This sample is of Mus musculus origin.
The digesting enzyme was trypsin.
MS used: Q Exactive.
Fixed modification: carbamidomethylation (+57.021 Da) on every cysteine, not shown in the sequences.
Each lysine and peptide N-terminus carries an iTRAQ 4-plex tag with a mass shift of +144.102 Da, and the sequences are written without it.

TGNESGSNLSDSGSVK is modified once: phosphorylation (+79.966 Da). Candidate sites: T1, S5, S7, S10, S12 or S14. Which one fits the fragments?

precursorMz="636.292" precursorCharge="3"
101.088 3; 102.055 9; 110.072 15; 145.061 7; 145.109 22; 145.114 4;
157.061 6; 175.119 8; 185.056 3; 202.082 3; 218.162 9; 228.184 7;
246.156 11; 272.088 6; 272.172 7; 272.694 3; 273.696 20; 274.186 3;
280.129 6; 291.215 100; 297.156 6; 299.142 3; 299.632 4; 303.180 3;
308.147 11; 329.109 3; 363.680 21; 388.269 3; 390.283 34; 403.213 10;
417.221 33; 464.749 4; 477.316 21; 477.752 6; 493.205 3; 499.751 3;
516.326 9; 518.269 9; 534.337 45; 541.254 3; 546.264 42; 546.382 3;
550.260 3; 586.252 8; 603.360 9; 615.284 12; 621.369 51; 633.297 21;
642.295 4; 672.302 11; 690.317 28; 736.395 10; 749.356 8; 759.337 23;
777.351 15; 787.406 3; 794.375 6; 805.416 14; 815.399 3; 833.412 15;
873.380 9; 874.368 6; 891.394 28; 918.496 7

On the basis of y5 at 621.369 and y6 at 736.395, the site that fits is S10, not S12. Take b7 at 777.351 and b8 at 891.394: this evidence fits S10 and not S7. The ions y3 at 477.316, y4 at 534.337 and y5 at 621.369 fit S10 and not S14. Site = S10; peptide = TGNESGSNLS[Phospho]DSGSVK.

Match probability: 99%
Labelled peaks: y1 +K at 291.215, y2 +V at 390.283, y3 +S at 477.316, y4 +G at 534.337, y5 +S at 621.369, y6 +D at 736.395, b1 +T at 246.156, b2 +G at 303.180, b3 +N at 417.221, b4 +E at 546.264, b5 +S at 633.297, b6 +G at 690.317, b7 +S at 777.351, b8 +N at 891.394, y1-17 at 274.186, y4-18 at 516.326, y5-18 at 603.360, y7-98 at 805.416, y7-98^2+ at 403.213, y8-98 at 918.496, b5-18 at 615.284, b6-18 at 672.302, b7-18 at 759.337, b8-18 at 873.380, b8-17 at 874.368, a1 at 218.162, a4 at 518.269, a7 at 749.356, internal SG at 145.061, internal SN at 202.082, imm(E) at 102.055, tag ion at 145.109